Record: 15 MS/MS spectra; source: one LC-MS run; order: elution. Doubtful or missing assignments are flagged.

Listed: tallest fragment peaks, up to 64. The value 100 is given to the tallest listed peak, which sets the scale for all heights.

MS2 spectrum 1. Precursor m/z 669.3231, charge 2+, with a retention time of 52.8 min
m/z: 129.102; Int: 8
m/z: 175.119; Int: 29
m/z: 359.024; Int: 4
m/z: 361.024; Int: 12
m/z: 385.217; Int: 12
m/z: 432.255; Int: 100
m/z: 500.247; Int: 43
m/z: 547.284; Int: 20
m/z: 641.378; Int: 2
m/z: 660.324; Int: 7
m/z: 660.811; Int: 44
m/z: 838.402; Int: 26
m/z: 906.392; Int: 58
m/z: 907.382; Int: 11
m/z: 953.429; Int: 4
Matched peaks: y1 +R (175.119), y4 +GTV (432.255), y5 +N(deam) (547.284), y7 +YQ (838.402), y8 +D (953.429), b3 +RLD (385.217), b4 +D (500.247), b7 +YQN(deam) (906.392), parent-H2O^2 (660.324), parent-NH3^2 (660.811)
Call: RLDDYQN(deam)GTVR
Match probability: 99%
Mods: deamidation on N7
Elemental formula: C55H88N18O21
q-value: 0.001
Organism: Pseudomonas putida

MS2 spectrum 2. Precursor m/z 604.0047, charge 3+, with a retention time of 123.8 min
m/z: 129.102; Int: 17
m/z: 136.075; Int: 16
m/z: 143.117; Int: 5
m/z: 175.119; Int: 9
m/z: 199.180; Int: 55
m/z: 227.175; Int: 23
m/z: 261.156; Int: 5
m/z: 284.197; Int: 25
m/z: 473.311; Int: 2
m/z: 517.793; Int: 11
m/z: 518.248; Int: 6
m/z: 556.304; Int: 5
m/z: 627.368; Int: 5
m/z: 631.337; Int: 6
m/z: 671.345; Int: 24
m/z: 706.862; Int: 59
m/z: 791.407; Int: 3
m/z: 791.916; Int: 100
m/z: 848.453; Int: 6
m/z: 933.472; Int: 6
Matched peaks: y1 +R (175.119), y6 (627.368), y11^2 (556.304), y13^2 +TE (671.345), y14^2 +A (706.862), y16^2 +GI (791.916), y17^2 +L (848.453), b2 +LL (227.175), b3 +G (284.197), a2 (199.180)
Call: LLGIATEAVQADRPGAAR via the M+1 peak
Match probability: 90%
Mods: none
Elemental formula: C77H133N25O25
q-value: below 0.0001
Organism: Pseudomonas putida

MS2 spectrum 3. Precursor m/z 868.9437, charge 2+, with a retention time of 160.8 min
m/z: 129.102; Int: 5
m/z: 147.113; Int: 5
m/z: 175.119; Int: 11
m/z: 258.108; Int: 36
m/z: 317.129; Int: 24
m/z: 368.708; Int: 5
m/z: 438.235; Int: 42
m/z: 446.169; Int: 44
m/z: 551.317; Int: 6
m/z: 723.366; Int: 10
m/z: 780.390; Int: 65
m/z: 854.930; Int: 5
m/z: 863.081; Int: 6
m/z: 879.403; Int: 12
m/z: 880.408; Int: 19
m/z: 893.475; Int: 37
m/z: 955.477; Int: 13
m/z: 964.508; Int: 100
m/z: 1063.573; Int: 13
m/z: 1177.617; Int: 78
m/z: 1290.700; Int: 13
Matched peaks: y1 +K (147.113), y3 +YQ (438.235), y4 +I (551.317), y6 +GD (723.366), y7 +G (780.390), y8 +L (893.475), y9 +A (964.508), y10 +V (1063.573), y11 +N (1177.617), y12 +I (1290.700), b3 +GMQ (317.129), b4 +E (446.169), y1-H2O (129.102), int. QE (258.108)
Call: GMQEINVALGGDIYQK via the M+1 peak
Match probability: 99%
Mods: none
Elemental formula: C75H122N20O25S
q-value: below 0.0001
Organism: Pseudomonas putida

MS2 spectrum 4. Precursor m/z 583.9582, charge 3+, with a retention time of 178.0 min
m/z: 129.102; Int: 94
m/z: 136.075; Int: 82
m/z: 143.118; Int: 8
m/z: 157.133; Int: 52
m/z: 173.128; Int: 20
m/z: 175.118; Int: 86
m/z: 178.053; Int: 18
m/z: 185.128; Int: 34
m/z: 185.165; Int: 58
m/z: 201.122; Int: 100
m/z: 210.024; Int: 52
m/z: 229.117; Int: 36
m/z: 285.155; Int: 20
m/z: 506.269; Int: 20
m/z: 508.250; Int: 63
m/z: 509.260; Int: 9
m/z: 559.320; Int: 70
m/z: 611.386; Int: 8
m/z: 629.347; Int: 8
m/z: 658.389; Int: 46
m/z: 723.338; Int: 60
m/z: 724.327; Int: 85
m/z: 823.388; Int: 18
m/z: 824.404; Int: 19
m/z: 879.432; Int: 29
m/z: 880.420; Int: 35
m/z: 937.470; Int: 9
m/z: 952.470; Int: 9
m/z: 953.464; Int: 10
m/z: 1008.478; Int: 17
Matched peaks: y1 +R (175.118), y4 +GFE (508.250), y6 +SQ(deam) (724.327), y7 +V (823.388), y8 +G (880.420), y9 +Q (1008.478), b2 +AL (185.128), a2 (157.133), int. VQG (285.155)
Call: ALVNNMVQGVSQ(deam)GFER
Match probability: 75%
Next best: ALVNNMVQ(deam)GVSQGFER, probability 10%
These differ only in where the modification sits.
Organism: Pseudomonas putida

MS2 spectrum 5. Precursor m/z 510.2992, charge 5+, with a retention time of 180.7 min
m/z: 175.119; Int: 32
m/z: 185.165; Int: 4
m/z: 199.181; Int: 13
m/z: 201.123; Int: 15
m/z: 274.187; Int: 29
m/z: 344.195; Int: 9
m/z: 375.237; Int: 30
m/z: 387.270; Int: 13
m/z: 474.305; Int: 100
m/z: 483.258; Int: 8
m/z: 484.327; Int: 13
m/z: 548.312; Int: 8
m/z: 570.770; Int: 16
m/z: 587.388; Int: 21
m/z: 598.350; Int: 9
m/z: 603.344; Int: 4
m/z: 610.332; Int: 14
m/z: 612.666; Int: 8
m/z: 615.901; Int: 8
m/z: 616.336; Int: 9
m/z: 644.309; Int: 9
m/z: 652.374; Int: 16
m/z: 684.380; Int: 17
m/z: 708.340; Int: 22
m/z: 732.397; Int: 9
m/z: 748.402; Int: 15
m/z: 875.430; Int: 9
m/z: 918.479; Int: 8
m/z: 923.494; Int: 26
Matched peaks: y1 +R (175.119), y2 +V (274.187), y3 +L (387.270), y4 +S (474.305), y5 +L (587.388), b10^2 (548.312), b17^2 (923.494), b5-NH3 (610.332), b9-NH3^2 (483.258), int. LS (201.123)
Call: RLDKNNAAVLLVDHQTGLLSLVR via the M+2 peak
Match probability: 90%
Mods: none
Elemental formula: C111H193N35O33
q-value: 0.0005
Organism: Pseudomonas putida

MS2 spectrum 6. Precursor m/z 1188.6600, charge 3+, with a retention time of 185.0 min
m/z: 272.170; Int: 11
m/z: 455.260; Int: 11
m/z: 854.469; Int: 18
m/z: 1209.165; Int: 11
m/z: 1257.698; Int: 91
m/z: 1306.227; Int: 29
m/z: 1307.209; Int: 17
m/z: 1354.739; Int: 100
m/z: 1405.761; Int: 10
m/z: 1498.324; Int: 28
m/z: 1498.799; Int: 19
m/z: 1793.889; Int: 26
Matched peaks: y22^2 (1209.165), y23^2 +P (1257.698), y24^2 +P (1306.227), y25^2 +P (1354.739), b5 (455.260), b9 (854.469)
Call: AQAALLGQTPPPPPPVIKPAATTQYFLQAGSFRK via the M+2 peak
Match probability: 60%

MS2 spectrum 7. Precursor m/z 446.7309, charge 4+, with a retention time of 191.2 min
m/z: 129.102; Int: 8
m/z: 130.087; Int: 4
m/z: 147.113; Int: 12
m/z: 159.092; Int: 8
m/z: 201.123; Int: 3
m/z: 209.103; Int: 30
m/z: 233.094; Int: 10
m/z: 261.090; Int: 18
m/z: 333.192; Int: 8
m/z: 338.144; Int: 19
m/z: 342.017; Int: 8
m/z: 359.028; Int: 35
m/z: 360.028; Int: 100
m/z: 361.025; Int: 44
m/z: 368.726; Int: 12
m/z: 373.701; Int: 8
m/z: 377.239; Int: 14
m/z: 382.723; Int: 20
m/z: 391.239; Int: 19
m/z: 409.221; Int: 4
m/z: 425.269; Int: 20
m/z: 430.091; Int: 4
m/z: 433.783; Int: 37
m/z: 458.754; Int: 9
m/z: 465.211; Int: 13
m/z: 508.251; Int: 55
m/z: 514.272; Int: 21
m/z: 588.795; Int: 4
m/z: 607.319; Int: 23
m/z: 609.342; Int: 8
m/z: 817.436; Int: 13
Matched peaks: y1 +K (147.113), y2 +W (333.192), y4 +YL (609.342), y5^2 +H (373.701), y6 +A (817.436), y6^2 (409.221), y7^2 +V (458.754), y9^2 +ME (588.795), b2 +AH (209.103), b3 +E (338.144), b5 +LG (508.251), b6 +V (607.319), y1-H2O (129.102), y1-NH3 (130.087), y8-H2O^2 (514.272), Imm-W (159.092)
Call: AHELGVMEVAHYLWK via the M+1 peak
Match probability: 99%
Mods: none
Elemental formula: C83H123N21O21S
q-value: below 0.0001
Organism: Pseudomonas putida

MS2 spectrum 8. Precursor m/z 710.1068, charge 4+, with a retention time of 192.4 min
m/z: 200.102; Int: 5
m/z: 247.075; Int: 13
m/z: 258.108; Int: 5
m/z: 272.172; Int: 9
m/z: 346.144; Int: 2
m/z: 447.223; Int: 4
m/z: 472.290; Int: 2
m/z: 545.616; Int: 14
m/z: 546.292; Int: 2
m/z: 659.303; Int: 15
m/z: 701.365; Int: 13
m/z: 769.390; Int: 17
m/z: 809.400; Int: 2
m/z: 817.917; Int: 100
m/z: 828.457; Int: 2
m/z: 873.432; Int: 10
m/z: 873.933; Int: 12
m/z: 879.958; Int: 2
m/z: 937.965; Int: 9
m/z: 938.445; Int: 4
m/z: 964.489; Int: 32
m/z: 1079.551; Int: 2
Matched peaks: y2 +PR (272.172), y4 +TV (472.290), y7 +NLE (828.457), y9 +NH (1079.551), y13^2 (769.390), y14^2 +P (817.917), y14^3 (545.616), b2 +MD (247.075), b3 +V (346.144), b6 +ALE (659.303), b8 +IT (873.432), y14-NH3^2 (809.400), y15-NH3^2 (873.933), y16-NH3^2 (937.965), int. AQ (200.102), int. QE (258.108)
Call: MDVALEITAQEPPDVFNHNLETVPR via the M+2 peak
Match probability: 90%
Mods: none
Elemental formula: C124H195N33O41S
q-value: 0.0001
Organism: Pseudomonas putida

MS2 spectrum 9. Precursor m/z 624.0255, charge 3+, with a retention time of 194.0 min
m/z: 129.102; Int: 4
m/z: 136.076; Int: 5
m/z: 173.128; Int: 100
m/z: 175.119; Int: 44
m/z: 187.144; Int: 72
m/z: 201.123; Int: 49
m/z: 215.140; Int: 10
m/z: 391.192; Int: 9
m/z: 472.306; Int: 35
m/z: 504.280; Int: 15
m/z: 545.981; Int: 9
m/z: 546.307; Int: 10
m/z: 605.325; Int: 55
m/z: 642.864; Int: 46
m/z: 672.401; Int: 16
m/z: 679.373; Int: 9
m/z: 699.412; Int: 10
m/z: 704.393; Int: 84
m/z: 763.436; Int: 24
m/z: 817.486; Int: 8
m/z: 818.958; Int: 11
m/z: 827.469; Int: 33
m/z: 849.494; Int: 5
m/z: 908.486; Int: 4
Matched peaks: y1 +R (175.119), y8^2 (472.306), y11^2 +PED (642.864), y12^2 +L (699.412), y13^2 +Q (763.436), y14^2 +Q (827.469), b2 +TI (215.140), y14-NH3^2 (818.958), a2 (187.144)
Call: TIQQLPEDLRTALTLR via the M+2 peak
Match probability: 90%
Mods: none
Elemental formula: C81H142N24O26
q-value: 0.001
Organism: Pseudomonas putida

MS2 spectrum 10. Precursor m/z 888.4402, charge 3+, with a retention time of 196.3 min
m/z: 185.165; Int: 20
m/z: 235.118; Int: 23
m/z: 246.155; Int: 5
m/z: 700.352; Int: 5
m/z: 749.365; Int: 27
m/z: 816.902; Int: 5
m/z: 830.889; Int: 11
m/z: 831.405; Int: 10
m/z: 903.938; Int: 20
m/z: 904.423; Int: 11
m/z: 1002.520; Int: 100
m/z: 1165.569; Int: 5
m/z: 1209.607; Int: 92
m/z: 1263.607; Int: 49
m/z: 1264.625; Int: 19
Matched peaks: y9 (1002.520), y10 +Y (1165.569), y12^2 +PH (700.352), b12 (1263.607), b14^2 +PH (749.365), b15^2 +Y (830.889), int. PH (235.118)
Call: GQAERFDAFAGLPHYPFPGGQMLR via the M+1 peak
Match probability: 60%

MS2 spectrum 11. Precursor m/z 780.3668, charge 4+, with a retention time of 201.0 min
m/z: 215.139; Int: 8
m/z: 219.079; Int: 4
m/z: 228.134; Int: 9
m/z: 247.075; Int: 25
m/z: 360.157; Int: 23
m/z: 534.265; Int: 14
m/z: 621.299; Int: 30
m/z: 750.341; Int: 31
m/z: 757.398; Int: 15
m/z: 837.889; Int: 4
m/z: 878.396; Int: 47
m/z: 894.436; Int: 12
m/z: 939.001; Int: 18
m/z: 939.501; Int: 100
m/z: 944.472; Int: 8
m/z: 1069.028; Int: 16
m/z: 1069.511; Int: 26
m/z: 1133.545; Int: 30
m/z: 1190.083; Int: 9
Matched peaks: y15^2 (837.889), y16^2 +L (894.436), y19^2 +SYV (1069.028), y20^2 +E (1133.545), y21^2 +L (1190.083), b3 +GVA (228.134)
Call: GVAYDTMLESYVLNSTATRHDMDSLAQK via the M+2 peak
Match probability: 55%

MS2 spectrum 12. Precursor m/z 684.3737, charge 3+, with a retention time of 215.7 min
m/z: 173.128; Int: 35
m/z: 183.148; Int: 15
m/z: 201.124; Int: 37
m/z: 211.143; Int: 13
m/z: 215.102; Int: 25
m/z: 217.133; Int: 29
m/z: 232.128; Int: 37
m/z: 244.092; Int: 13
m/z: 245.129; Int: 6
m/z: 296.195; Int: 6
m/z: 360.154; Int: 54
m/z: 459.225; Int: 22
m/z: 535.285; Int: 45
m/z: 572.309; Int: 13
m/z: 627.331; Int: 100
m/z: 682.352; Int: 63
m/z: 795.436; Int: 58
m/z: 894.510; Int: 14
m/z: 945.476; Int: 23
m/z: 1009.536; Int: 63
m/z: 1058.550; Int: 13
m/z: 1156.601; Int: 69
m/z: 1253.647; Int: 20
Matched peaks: y5 (535.285), y6 +F (682.352), y7 +L (795.436), y8 +V (894.510), y9 +D (1009.536), y10 +F (1156.601), y11 +P (1253.647), y11^2 (627.331), int. IP-CO (183.148), int. IP (211.143), int. VD (215.102), int. PF-CO (217.133), int. PF (245.129), int. PFD (360.154), int. PFDV (459.225), int. PFDVL (572.309)
Call: AAIVDSKIPFDVLFGPAYK
Match probability: 90%
Mods: none
Elemental formula: C99H151N21O26
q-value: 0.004
Organism: Pseudomonas putida
Specificity: one end was not made by the enzyme

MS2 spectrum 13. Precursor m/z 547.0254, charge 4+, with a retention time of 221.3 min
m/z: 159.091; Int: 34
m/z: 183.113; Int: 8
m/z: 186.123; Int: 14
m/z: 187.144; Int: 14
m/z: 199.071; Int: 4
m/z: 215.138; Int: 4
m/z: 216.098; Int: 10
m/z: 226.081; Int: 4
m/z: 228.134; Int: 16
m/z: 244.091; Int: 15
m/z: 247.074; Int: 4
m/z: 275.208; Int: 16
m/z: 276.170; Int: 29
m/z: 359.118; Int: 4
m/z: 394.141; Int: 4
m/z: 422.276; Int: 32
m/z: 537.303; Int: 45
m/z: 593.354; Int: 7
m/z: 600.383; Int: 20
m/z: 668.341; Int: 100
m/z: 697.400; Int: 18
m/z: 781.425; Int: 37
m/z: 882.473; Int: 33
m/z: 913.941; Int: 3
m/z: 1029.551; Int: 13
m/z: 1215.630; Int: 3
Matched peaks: y2 +KK (275.208), y3 +F (422.276), y4 +D (537.303), y5 +M (668.341), y6 +I (781.425), y7 +T (882.473), y8 +F (1029.551), y9 +W (1215.630), b2 +IN (228.134), int. GK (186.123), int. TI-CO (187.144), int. TI (215.138), int. NE-CO (216.098), int. NE-H2O (226.081), int. NE (244.091), int. MD (247.074), int. FK (276.170), int. NED (359.118), int. MDF (394.141), Imm-W (159.091)
Call: INEDFGKYWFTIMDFKK via the M+3 peak
Match probability: 99%
Mods: none
Elemental formula: C105H148N22O27S
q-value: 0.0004
Organism: Pseudomonas putida

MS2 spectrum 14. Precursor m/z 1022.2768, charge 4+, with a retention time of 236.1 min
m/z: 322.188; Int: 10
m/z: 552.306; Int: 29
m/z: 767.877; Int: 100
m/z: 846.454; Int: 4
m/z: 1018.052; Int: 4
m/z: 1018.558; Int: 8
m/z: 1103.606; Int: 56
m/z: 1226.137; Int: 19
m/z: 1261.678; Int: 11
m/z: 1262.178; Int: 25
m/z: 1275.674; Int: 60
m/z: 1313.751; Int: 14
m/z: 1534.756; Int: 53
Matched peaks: y2 +FR (322.188), y13 (1534.756), y13^2 (767.877), b16^2 (846.454), b19^2 +PFV (1018.052), b23^2 (1226.137), b24^2 +V (1275.674), b19^2 iso1 (1018.558)
Call: RSVGLLGNVEGEVRPQPFVEDTAVPPEQLADYIADFR via the M+2 peak
Match probability: 60%

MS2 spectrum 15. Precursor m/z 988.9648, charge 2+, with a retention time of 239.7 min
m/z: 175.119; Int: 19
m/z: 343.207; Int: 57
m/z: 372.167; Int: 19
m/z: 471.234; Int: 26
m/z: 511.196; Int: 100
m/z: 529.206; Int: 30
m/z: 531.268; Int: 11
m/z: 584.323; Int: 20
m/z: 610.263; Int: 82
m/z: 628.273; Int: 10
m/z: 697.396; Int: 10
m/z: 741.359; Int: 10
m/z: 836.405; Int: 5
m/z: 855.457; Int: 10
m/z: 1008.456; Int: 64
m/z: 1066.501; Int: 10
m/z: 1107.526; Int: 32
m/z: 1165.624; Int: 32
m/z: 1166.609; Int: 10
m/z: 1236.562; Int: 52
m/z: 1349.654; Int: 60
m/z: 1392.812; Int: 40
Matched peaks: y1 +R (175.119), y3 +PA (343.207), y5 +GM (531.268), y8 +SAF (836.405), y10 +GD (1008.456), y11 +V (1107.526), y12 +E (1236.562), y13 +L (1349.654), b5 (529.206), b6 +V (628.273), b7 +L (741.359), b5-H2O (511.196), b6-H2O (610.263)
Call: C(cam)N(-nh3)GLTVLEVGDSAFGMPAR
Match probability: 70%

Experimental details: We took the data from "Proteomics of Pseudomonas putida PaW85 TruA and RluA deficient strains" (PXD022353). Species sampled: Pseudomonas putida KT2440. The sample: strain: PaW85 (KT2440 isogenic); material: whole cells; genotype: rluA deletion; medium: M9 glucose + casamino acids; time: mid-log phase. Cleaved with trypsin. The instrument was LTQ Orbitrap XL.